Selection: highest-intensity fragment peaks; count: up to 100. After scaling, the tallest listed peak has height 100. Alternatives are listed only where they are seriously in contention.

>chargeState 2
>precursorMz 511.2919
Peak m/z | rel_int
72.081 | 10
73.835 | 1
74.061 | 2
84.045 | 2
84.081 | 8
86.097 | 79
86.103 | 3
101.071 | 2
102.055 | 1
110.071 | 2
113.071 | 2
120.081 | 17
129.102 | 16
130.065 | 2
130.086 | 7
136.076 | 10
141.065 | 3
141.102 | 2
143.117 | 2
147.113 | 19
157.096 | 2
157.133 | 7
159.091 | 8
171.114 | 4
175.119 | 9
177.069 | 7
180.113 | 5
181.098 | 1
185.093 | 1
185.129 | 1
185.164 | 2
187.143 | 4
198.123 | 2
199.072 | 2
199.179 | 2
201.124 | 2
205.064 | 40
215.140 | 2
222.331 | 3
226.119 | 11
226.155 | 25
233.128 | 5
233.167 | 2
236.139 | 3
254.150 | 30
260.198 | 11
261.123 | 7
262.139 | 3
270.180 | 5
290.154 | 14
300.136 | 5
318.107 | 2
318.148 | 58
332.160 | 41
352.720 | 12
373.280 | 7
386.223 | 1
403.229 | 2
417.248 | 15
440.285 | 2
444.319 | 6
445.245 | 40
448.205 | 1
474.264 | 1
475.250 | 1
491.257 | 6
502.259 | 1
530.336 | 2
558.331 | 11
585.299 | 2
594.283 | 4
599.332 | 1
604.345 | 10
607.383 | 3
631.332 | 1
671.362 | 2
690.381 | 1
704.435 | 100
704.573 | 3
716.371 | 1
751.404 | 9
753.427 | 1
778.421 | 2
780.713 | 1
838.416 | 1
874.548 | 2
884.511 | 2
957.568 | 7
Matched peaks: 147.113 is y1, 260.198 is y2, 373.280 is y3, 444.319 is y4, 607.383 is y5, 704.435 is y6, 352.720 is y6^2+, 874.548 is y8, 205.064 is b2, 318.148 is b3, 129.102 is y1-H2O, 130.086 is y1-NH3, 141.065 is b2-CH4SO, 254.150 is b3-CH4SO, 300.136 is b3-H2O, 177.069 is a2, 290.154 is a3, 143.117 is internal-GI-CO, 157.133 is internal-AI-CO, 171.114 is internal-GI, 185.129 is internal-AI, 233.128 is internal-PY-CO, 261.123 is internal-PY, 332.160 is internal-PYA, 445.245 is internal-IPYA, 558.331 is internal-PYAII, 84.081 is imm K-NH3, 86.097 is imm L/I, 136.076 is imm Y
Top candidate: M[Oxidation]GIPYAIIK 0.99
Chemical formula: C48H80N10O12S | Calculated mass: 1020.5678 Da | Precursor error: +1.4 ppm | Intensity explained: 71% | Source protein: 60S ribosomal protein L8 (SMACR_03419, A0A8S8ZCL8) | Neutral mass: 1020.569 Da

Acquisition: The sample was taken from Sordaria macrospora. Experimental condition: material: mycelium; medium: biomalt maize medium (BMM), liquid; time: 3 days growth; extract: anti-TagRFP-T pulldown, in-gel tryptic digest. Peptides were generated by digestion with trypsin. The mass spectrometer was Q Exactive HF. Multiply charged fragments may be listed at their singly charged m/z, since the data were charge-deconvoluted.